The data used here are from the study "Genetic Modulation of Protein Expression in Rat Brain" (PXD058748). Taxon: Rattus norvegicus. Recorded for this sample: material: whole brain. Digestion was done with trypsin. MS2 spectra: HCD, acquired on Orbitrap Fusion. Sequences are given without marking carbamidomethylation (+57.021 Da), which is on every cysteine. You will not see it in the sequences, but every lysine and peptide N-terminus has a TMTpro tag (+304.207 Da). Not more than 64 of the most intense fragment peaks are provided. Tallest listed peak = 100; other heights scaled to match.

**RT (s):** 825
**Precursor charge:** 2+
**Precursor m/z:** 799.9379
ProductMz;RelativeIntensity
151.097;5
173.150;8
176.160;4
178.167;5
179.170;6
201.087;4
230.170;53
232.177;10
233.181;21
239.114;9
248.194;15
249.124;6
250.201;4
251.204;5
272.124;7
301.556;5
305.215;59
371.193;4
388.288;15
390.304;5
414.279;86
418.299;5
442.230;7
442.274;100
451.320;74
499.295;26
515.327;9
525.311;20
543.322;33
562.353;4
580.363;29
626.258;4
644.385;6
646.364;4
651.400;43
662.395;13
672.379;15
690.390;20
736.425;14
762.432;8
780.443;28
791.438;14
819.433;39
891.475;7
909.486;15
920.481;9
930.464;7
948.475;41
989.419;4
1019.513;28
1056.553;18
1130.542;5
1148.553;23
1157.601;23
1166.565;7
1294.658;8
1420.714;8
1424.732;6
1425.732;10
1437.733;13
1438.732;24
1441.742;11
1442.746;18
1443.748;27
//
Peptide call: HTFEEAEK (0.99)
Calculated mass: 1597.8597 Da
Explained intensity: 67%
Backbone bonds with an ion: 7 of 7
Residues the ladder does not order: none
Labelled peaks: 201.09 is internal EA; 249.12 is internal TF; 305.22 is tag ion; 414.28 is a1; 442.27 is b1; 451.32 is y1; 515.33 is a2; 525.31 is b2-H2O; 543.32 is b2; 562.35 is y2-H2O; 580.36 is y2; 651.40 is y3; 662.40 is a3; 672.38 is b3-H2O; 690.39 is b3; 762.43 is y4-H2O; 780.44 is y4; 791.44 is a4; 819.43 is b4; 891.48 is y5-H2O; 909.49 is y5; 920.48 is a5; 930.46 is b5-H2O; 948.48 is b5; 1019.51 is b6; 1056.55 is y6; 1130.54 is b7-H2O; 1148.55 is b7; 1157.60 is y7